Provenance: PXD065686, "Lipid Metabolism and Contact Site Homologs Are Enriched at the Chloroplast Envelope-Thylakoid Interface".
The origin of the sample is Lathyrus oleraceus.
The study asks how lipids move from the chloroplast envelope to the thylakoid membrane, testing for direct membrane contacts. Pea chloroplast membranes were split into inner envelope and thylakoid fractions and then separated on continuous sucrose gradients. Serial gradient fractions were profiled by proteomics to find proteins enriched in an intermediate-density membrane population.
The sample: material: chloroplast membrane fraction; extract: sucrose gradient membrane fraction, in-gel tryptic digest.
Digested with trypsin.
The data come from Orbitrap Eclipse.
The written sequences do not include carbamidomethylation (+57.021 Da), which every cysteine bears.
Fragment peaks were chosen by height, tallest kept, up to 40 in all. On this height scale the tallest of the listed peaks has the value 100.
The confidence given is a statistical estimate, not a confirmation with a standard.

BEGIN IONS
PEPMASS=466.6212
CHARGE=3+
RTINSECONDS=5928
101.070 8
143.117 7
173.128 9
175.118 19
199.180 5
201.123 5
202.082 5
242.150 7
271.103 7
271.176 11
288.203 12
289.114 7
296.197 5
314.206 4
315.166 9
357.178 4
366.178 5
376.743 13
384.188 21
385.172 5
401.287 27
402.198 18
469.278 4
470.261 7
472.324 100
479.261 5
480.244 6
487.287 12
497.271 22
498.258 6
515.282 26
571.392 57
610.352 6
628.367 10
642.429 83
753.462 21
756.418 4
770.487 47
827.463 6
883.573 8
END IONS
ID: LSNSLIQAVALLR, 99%
Mods: none
Residues the ladder does not order: L1-S2
Assignments: 472.324 = y4 | 642.429 = y6 | 571.392 = y5 | 770.487 = y7 | 401.287 = y3 | 515.282 = b5 | 497.271 = b5-18 | 384.188 = b4-18 | 753.462 = y7-17 | 175.118 = y1 | 402.198 = b4 | 288.203 = y2 | 487.287 = a5 | 271.176 = y2-17 | 628.367 = b6 | 173.128 = a2 | 315.166 = b3 | 883.573 = y8 | 101.070 = immonium Q | 289.114 = int. SNS | 242.150 = int. IQ | 271.103 = int. SNS-18 | 827.463 = b8 | 498.258 = b5-17 | 610.352 = b6-18 | 201.123 = b2 | 202.082 = int. SN | 385.172 = b4-17 | 296.197 = int. SLI-18 | 756.418 = b7 | 314.206 = int. SLI